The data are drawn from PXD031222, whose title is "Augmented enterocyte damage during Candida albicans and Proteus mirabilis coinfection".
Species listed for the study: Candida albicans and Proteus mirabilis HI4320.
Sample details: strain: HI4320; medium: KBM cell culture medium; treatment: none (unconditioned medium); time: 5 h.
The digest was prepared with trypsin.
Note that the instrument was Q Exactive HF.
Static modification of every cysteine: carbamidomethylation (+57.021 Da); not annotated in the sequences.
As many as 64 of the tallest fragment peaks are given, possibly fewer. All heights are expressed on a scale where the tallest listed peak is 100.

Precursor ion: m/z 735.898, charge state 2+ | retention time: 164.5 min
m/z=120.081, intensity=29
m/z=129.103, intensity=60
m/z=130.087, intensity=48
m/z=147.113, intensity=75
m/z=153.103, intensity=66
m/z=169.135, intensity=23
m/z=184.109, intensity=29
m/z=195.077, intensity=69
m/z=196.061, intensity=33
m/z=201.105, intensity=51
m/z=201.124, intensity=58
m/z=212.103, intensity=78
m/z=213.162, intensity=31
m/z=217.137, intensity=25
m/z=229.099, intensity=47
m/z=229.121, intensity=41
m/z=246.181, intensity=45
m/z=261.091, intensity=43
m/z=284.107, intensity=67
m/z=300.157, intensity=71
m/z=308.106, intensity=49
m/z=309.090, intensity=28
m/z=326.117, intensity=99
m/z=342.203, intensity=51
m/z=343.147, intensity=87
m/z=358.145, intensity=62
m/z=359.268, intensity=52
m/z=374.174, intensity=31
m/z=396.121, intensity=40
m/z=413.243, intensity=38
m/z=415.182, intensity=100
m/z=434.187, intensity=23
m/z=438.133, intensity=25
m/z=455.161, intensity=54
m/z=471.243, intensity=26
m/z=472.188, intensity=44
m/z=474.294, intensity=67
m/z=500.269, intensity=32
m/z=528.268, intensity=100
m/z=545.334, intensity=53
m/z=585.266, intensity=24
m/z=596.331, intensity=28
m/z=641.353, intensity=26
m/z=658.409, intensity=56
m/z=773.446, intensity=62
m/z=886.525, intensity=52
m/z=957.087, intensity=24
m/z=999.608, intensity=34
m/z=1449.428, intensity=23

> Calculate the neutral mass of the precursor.
1469.781 Da, which is the difference m/z − 1.00728 multiplied by 2.

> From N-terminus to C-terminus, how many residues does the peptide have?
It contains 13 residues.

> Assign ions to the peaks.
147.113	y1
246.181	y2
359.268	y3
474.294	y4
545.334	y5
658.409	y6
773.446	y7
886.525	y8
999.608	y9
212.103	b2
343.147	b3
472.188	b4
585.266	b5
129.103	y1-H2O
130.087	y1-NH3
195.077	b2-NH3
326.117	b3-NH3
455.161	b4-NH3
184.109	a2
201.105	int PM-CO
201.124	int ID-CO
213.162	int LV
229.099	int PM
229.121	int ID
261.091	int ME
300.157	int DIA
342.203	int LID
358.145	int PME
374.174	int MEL
413.243	int IDIA
415.182	int DIAD
471.243	int ELID

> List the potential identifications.
1. NPMELIDIADLVK (prob. 99%)

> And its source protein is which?
Aspartate--tRNA ligase (aspS, B4ETP3, Proteus mirabilis), residues 288 to 300.

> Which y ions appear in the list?
y1, y2, y3, y4, y5, y6, y7, y8 and y9.

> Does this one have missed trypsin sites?
There are none.